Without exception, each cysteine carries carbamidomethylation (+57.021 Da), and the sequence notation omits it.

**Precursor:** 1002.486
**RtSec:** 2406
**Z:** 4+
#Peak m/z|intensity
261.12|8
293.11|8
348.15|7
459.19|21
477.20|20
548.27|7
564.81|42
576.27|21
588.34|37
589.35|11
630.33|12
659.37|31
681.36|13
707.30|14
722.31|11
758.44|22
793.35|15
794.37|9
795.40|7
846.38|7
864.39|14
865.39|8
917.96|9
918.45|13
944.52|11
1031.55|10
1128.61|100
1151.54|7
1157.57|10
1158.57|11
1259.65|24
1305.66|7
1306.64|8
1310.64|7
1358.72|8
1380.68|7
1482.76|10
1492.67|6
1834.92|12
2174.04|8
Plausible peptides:
#1 YEWTAAAASAQLDNPELQNVPYSEVMPSWVAPLSSGK (prob. 90%)
Modified residues: none | Molecular formula: C180H268N44O58S | Calculated mass: 4005.9095 Da | Bonds covered: 14 of 36 | Taxon: Myxococcus xanthus | Neutral mass: 4005.915 Da | Order not shown by the fragments: Y1-E2, W3-A6, S9-N14, P15-V20, P21-E24, P32-K37
Peaks accounted for:
m/z 261.12: internal-PY
m/z 293.11: b2
m/z 348.15: internal-PYS
m/z 477.20: internal-PYSE
m/z 564.81: y11(2+)
m/z 576.27: internal-PYSEV
m/z 588.34: y6
m/z 630.33: y12(2+)
m/z 659.37: y7
m/z 681.36: internal-PELQNV
m/z 707.30: internal-PYSEVM
m/z 722.31: b6
m/z 758.44: y8
m/z 793.35: b7
m/z 846.38: b8-H2O
m/z 864.39: b8
m/z 917.96: y17(2+)
m/z 944.52: y9
m/z 1031.55: y10
m/z 1128.61: y11
m/z 1259.65: y12
m/z 1306.64: y24-NH3(2+)
m/z 1358.72: y13
m/z 1492.67: b14
m/z 1834.92: y17

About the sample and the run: Biological source: Myxococcus xanthus DK 1622. Recorded for this sample: strain: DK1622 background; material: cells. Peptides were produced with trypsin as the protease. How were the spectra acquired? On Orbitrap Exploris 480, using HCD.